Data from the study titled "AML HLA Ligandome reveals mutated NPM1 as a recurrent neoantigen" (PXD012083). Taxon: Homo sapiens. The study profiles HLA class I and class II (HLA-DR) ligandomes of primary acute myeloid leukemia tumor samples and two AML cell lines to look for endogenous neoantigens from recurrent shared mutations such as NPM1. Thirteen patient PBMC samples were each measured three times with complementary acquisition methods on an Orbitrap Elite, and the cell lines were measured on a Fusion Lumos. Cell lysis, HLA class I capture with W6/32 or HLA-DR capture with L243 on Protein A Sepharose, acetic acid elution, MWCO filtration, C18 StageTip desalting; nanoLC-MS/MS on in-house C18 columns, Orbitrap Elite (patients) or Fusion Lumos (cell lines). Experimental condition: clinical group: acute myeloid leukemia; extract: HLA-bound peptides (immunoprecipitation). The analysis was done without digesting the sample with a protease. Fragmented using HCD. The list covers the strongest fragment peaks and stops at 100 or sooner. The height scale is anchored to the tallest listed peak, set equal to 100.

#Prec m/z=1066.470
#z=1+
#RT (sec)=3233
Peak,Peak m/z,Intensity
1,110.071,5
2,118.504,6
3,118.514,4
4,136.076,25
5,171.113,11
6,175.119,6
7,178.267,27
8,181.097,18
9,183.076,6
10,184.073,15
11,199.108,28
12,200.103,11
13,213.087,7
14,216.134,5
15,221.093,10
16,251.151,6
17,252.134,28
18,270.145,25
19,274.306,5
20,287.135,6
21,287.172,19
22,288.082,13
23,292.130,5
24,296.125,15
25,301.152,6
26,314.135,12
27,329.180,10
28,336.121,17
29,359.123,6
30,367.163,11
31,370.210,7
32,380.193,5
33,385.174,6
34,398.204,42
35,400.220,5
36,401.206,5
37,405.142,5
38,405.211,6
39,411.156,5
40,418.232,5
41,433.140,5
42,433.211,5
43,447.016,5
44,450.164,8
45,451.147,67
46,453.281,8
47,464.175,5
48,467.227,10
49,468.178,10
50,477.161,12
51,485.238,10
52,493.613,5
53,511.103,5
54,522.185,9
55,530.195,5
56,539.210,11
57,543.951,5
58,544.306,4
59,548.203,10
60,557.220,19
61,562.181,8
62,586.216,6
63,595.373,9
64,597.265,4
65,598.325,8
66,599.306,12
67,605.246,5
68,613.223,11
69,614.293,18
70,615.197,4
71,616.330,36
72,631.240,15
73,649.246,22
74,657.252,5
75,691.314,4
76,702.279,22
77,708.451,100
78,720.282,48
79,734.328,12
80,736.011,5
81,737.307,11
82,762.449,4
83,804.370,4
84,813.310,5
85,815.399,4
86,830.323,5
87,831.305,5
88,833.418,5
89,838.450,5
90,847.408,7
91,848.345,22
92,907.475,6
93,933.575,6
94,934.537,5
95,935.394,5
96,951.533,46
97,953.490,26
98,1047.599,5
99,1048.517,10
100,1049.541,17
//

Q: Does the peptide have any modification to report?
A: The answer is no.

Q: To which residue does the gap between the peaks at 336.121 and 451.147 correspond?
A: Gap of 115.026 observed, consistent with residue mass 115.027 for aspartate (D).

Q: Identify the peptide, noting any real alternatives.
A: YGDDPTAQSL
Estimated probability: 99%

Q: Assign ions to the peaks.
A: b4 = 451.147, b7 = 720.282, internal PTAQ = 398.204, y6 = 616.330, internal PTA-H2O = 252.134, internal PTA = 270.145, Imm-Y = 136.076, b6 = 649.246, b8 = 848.345, b7-H2O = 702.279, b3 = 336.121, internal DPT-H2O = 296.125, b6-H2O = 631.240, internal GDD = 288.082, internal DPT = 314.135, y6-NH3 = 599.306, b5 = 548.203, internal PTAQS = 485.238, b2 = 221.093, y3-H2O = 329.180, y6-H2O = 598.325, internal TAQ = 301.152, internal DPTA = 385.174, internal AQS = 287.135, b8-H2O = 830.323, y4-H2O = 400.220, b8-NH3 = 831.305, y4 = 418.232, b5-H2O = 530.195